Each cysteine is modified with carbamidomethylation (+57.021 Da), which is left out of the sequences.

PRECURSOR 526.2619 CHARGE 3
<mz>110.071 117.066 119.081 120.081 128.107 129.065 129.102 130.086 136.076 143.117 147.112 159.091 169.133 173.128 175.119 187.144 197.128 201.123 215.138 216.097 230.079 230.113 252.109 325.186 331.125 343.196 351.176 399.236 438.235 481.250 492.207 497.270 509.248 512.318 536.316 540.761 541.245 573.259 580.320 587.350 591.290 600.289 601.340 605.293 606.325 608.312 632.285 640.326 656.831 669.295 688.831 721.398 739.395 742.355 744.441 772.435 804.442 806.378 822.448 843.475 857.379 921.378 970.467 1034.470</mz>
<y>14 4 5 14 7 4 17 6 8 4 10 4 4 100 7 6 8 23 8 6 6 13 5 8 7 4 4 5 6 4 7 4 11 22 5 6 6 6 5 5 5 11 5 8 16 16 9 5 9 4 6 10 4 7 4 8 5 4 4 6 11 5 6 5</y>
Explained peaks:
110.071,imm H
129.102,y1-18
130.086,y1-17
147.112,y1
173.128,a2
201.123,b2
325.186,LTQ-18 internal
343.196,LTQ internal
600.289,y10-64^2
605.293,y5-64
632.285,y10^2
656.831,y11-64^2
669.295,y5
688.831,y11^2
742.355,y6-64
857.379,y7-64
921.378,y7
970.467,y8-64
1034.470,y8
Hits:
1. SILTQIDHIM[+15.9949]M[+15.9949]DK	very strong, 99%
Formula: C66H113N17O23S2 | Calculated monoisotopic mass: 1575.7637 Da | Mass error: +0.1 ppm | Matched intensity: 46% | Backbone bonds with an ion: 6 of 12 | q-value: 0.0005 | From protein: Protein AATF (Aatf, Q9JKX4) | Residues: 357-369 | Protein's organism: Mus musculus | Observed mass: 1575.764 Da
Looks chimeric with: RIELPYAEPAFGSK/3 at m/z 526.62, with b3 399.236, y4 438.235, b4 512.318, y6 606.325, b6 772.435, b7 843.475

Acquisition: The sample was prepared from Mus musculus. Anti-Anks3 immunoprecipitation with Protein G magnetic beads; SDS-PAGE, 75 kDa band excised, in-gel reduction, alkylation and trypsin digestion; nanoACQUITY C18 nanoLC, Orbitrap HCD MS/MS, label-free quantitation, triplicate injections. The sample: strain: Pkd1 flox/flox; Pax8rtTA; TetOCre; material: primary kidney cell culture; extract: anti-Anks3 immunoprecipitate, 75 kDa gel band. Protein cleavage by trypsin. Spectra were acquired on Q Exactive Plus.